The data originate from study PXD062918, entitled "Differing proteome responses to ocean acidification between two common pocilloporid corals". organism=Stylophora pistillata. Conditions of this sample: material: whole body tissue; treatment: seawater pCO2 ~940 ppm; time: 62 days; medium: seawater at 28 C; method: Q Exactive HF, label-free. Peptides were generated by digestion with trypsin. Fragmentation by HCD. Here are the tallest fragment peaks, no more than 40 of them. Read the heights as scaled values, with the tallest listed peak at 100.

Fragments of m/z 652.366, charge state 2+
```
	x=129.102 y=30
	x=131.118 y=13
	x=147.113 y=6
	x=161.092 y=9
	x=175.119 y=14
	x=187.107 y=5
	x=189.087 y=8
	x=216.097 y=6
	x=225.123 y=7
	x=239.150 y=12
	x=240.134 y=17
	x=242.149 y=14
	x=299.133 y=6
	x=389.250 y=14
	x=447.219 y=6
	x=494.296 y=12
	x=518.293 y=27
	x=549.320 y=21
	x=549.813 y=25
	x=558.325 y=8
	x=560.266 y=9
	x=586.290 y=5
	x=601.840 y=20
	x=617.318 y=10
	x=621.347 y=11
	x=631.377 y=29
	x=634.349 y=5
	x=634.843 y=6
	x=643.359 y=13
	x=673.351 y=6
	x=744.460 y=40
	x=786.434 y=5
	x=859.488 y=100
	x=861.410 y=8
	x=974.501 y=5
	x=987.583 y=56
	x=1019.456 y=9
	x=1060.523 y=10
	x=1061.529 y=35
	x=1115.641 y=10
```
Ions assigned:
* 175.119 = y1 +R
* 389.250 = y3 +TI
* 518.293 = y4 +E
* 631.377 = y5 +I
* 744.460 = y6 +L
* 859.488 = y7 +D
* 987.583 = y8 +K
* 494.296 = y8++
* 1115.641 = y9 +Q
* 558.325 = y9++
* 601.840 = y10++ +S
* 189.087 = b2 +TS
* 560.266 = b5 +QKD
* 673.351 = b6 +L
* 786.434 = b7 +I
* 549.320 = y9-H2O++
* 549.813 = y9-NH3++
* 299.133 = b3-H2O
* 161.092 = a2
* 643.359 = parent-H2O++
* 216.097 = SQ internal
ID: TSQKDLIETIR
Assignment confidence: 99%
Modified residues: none
Elemental formula: C55H98N16O20
Matched intensity: 67%
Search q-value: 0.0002
Protein: ATP synthase subunit alpha (ATP5A1, A0A2B4T1C4)
Species: Stylophora pistillata
Measured neutral mass: 1302.717 Da
Order taken from the database: T9-I10